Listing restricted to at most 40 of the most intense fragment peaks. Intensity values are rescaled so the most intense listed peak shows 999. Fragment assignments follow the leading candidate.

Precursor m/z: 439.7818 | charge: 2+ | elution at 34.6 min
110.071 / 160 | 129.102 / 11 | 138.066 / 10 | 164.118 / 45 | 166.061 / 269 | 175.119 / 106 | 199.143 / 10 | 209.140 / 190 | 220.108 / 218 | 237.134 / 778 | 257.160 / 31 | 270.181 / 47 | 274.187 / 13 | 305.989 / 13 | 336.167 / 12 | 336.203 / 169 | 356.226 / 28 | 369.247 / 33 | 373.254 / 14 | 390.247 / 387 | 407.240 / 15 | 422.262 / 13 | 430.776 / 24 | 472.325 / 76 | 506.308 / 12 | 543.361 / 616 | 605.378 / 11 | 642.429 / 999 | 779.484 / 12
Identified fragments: 175.119 (y1); 274.187 (y2); 373.254 (y3); 472.325 (y4); 543.361 (y5); 642.429 (y6); 779.484 (y7); 390.247 (y7²⁺); 237.134 (b2); 336.203 (b3); 407.240 (b4); 506.308 (b5); 605.378 (b6); 257.160 (y2-NH3); 356.226 (y3-NH3); 209.140 (a2); 430.776 (p-H2O²⁺); 199.143 (internal VV); 270.181 (internal VAV); 369.247 (internal VAVV); 110.071 (immonium H)
Top hit: VHVAVVVR
Reliability: firm
PTMs: none
Molecular formula: C40H71N13O9
Precursor mass error: -0.8 ppm
Backbone bonds with an ion: 7 of 7
Source protein: Enolase-phosphatase E1 (ENOPH1, Q9UHY7)
Residues: 225-232
Protein's organism: Homo sapiens
Observed mass: 877.549 Da
Order not shown by the fragments: none

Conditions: Organism of origin: Homo sapiens. MS/MS fragmentation: HCD.